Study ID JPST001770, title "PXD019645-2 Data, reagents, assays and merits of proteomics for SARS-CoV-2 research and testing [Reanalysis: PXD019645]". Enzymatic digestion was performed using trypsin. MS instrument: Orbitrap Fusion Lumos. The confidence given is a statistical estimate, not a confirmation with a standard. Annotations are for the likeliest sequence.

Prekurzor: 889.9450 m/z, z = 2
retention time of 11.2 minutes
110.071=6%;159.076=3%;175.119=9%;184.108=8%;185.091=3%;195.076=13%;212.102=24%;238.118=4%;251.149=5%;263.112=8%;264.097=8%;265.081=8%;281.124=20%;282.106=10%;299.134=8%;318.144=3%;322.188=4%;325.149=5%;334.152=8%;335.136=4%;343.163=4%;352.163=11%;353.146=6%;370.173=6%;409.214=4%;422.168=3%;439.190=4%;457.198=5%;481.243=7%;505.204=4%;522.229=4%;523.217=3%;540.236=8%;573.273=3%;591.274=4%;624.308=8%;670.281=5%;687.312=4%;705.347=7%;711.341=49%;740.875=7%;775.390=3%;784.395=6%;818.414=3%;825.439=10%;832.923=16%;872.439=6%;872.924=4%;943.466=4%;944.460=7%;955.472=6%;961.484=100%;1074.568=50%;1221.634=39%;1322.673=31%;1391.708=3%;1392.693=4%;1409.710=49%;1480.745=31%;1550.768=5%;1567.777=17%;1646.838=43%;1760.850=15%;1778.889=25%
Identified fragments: imm. H = 110.071, internal SA = 159.076, y1+ = 175.119, a2+ = 184.108, internal PS = 185.091, b2-NH3+ = 195.076, b2+ = 212.102, internal LH = 251.149, b3-H2O+ = 281.124, b3-NH3+ = 282.106, b3+ = 299.134, y2+ = 322.188, internal PSAS = 343.163, b4-H2O+ = 352.163, b4-NH3+ = 353.146, b4+ = 370.173, y3+ = 409.214, b5-H2O+ = 439.190, b5+ = 457.198, y8++ = 481.243, b6-H2O+ = 540.236, internal PSASTF = 591.274, y5+ = 624.308, b7-H2O+ = 687.312, y6+ = 711.341, y13++ = 740.875, y14-H2O++ = 775.390, y14++ = 784.395, b8+ = 818.414, y15++ = 832.923, y8-H2O+ = 943.466, y8-NH3+ = 944.460, b9+ = 955.472, y8+ = 961.484, y9+ = 1074.568, y10+ = 1221.634, y11+ = 1322.673, y12-H2O+ = 1391.708, y12-NH3+ = 1392.693, y12+ = 1409.710, y13+ = 1480.745, y14-NH3+ = 1550.768, y14+ = 1567.777, y15-H2O+ = 1646.838, precursor+ = 1778.889
Interpretation: NPSASTFLHLSTNSFR - 0.99
Modified residues: none
Formula: C78H119N23O25
Mass error: +0.4 ppm
Precursor neutral mass: 1777.875 Da
Order taken from the database: T12-N13